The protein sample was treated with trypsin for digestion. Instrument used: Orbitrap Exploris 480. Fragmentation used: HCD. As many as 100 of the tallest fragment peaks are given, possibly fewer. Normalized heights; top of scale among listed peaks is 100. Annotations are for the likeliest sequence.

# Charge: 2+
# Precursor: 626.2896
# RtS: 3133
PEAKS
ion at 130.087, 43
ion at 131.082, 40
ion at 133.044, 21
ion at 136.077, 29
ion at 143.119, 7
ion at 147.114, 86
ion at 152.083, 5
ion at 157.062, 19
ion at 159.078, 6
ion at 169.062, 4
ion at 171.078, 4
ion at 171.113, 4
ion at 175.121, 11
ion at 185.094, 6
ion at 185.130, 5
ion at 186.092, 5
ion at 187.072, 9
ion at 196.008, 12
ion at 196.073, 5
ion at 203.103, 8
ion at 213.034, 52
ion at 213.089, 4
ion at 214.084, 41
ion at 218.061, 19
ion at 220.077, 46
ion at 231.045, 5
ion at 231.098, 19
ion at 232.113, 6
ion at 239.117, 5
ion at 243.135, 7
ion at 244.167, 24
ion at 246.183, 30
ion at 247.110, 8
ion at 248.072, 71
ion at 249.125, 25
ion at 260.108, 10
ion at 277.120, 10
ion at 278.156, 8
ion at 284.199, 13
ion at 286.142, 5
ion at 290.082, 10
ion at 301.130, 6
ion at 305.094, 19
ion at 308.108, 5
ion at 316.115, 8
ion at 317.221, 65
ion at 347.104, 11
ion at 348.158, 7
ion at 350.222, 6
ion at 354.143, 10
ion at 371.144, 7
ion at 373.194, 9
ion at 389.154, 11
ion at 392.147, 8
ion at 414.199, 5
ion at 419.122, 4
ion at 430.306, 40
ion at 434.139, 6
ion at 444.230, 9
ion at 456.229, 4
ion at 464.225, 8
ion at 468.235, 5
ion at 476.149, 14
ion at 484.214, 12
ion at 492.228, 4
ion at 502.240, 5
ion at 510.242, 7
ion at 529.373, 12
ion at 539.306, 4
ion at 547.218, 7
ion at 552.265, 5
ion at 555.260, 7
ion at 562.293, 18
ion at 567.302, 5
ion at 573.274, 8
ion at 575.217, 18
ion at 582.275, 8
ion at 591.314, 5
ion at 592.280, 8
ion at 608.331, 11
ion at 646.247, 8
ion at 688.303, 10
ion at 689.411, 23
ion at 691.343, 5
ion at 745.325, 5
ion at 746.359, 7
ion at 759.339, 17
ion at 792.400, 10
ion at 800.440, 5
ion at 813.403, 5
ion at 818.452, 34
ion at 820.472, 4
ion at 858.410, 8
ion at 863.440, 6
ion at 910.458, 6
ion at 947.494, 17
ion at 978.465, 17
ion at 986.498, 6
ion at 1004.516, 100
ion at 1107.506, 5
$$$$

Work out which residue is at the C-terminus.
Lysine (K).

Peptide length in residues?
11 amino acid residues.

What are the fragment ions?
y1-NH3	130.087
immonium C(cam)	133.044
int(AV-CO)	143.119
y1	147.114
int(GE-CO)	159.078
int(GE-H2O)	169.062
int(AV)	171.113
int(IA)	185.130
int(GE)	187.072
int(C[Carbamidomethyl]G)	218.061
a2	220.077
int(C[Carbamidomethyl]V-CO)	232.113
y2	246.183
b2	248.072
int(C[Carbamidomethyl]V)	260.108
int(VIA)	284.199
int(EC[Carbamidomethyl])	290.082
b3	305.094
int(GEE)	316.115
y3	317.221
int(C[Carbamidomethyl]GE)	347.104
int(EC[Carbamidomethyl]V-H2O)	371.144
int(C[Carbamidomethyl]VI)	373.194
int(EC[Carbamidomethyl]V)	389.154
y4	430.306
b4	434.139
int(C[Carbamidomethyl]VIA)	444.230
int(C[Carbamidomethyl]GEE)	476.149
int(EC[Carbamidomethyl]VI)	502.240
y5	529.373
y6	689.411
y7-H2O	800.440
y7	818.452
y8	947.494
y9-H2O	986.498
y9	1004.516

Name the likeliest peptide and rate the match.
SC[Carbamidomethyl]GEEC[Carbamidomethyl]VIAVK
How sure: 99%

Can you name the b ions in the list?
b2, b3 and b4.

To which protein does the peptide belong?
Eukaryotic translation initiation factor 5A (eIF5A, Q4F863), residues 143 to 153.

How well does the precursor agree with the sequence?
A theoretical m/z of 626.2890 puts the error at +0.9 ppm.